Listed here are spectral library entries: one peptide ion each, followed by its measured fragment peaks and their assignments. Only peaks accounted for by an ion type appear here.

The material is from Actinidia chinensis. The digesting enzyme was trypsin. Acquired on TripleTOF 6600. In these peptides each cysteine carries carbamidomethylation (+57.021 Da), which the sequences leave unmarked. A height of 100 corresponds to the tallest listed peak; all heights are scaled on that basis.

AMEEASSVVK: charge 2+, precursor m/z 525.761
104.054	2	imm M
130.086	1	y1-NH3+
147.114	3	y1+
175.090	24	a2+
203.084	13	b2+
246.178	1	y2+
259.091	1	int. EE
261.088	2	int. ME
332.129	4	b3+
424.717	2	y8++
432.285	3	y4+
461.167	4	b4+
481.237	2	y9-H2O++
490.241	5	y9++
516.756	2	precursor-H2O++
519.312	8	y5+
590.351	17	y6+
701.378	1	y7-H2O+
719.393	29	y7+
830.417	6	y8-H2O+
848.438	100	y8+
904.404	1	b9+
979.478	2	y9+
Reliability: confident